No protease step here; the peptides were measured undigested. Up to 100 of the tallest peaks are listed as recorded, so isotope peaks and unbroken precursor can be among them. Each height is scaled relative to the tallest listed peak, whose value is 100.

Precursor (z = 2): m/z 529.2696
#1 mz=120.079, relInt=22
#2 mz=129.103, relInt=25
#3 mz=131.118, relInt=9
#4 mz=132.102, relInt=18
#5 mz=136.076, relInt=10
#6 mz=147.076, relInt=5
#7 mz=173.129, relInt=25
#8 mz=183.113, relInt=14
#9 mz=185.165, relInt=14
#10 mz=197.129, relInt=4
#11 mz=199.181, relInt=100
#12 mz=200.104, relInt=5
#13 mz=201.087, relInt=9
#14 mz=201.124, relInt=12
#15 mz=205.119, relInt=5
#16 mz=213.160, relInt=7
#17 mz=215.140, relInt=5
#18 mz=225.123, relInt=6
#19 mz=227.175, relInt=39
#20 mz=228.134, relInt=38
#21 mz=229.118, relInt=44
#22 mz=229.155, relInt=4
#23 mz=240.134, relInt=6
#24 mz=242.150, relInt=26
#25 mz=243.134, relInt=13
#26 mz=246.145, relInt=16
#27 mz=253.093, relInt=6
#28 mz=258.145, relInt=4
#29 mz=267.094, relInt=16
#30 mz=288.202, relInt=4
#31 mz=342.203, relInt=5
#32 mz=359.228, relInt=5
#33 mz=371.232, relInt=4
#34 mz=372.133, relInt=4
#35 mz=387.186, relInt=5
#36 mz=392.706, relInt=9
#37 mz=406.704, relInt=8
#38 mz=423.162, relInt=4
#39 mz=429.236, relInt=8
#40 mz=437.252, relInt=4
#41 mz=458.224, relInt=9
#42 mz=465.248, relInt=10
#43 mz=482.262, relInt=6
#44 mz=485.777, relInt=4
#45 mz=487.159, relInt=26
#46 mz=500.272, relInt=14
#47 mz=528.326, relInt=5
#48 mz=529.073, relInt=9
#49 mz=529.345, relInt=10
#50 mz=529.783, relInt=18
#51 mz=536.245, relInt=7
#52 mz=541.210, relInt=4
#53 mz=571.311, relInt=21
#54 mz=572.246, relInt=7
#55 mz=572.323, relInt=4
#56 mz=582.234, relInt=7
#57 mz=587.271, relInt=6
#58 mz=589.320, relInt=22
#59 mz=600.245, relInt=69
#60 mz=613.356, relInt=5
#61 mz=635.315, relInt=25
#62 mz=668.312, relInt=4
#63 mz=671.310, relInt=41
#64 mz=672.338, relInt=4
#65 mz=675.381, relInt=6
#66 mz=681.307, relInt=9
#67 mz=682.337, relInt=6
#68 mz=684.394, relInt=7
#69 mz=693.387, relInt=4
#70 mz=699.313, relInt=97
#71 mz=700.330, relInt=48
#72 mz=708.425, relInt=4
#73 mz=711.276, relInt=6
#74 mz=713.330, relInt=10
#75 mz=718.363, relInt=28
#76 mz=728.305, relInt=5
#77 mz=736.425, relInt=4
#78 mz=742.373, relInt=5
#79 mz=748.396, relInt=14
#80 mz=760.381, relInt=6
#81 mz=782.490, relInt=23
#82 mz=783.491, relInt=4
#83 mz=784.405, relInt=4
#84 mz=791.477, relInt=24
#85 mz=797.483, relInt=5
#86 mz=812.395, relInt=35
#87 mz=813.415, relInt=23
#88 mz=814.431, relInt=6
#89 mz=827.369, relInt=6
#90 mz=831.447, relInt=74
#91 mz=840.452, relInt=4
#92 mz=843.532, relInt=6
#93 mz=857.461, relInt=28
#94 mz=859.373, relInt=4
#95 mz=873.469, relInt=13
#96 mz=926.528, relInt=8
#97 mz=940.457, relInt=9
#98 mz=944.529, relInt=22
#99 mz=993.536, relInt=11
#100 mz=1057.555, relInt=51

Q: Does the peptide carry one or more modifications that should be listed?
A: Yes, it carries oxidation on M2.

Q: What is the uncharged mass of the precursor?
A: 1056.525 Da [(m/z − 1.00728) × 2].

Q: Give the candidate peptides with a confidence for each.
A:
* SM[Oxidation]HDLVLQV (secure, 99%)

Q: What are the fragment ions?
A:
m/z 228.13: y2-H2O
m/z 229.12: y2-NH3
m/z 246.15: y2
m/z 342.20: y3-NH3
m/z 359.23: y3
m/z 372.13: b3
m/z 406.70: b7++
m/z 423.16: b4-CH4SO
m/z 465.25: internal HDLV
m/z 487.16: b4
m/z 536.25: b5-CH4SO
m/z 572.25: a5
m/z 582.23: b5-H2O
m/z 600.25: b5
m/z 635.32: b6-CH4SO
m/z 681.31: b6-H2O
m/z 699.31: b6
m/z 748.40: b7-CH4SO
m/z 784.41: a7
m/z 812.40: b7
m/z 940.46: b8

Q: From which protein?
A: Scavenger receptor class A member 3 (SCARA3, Q6AZY7), residues 296 to 304.

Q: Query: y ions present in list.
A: y2 and y3.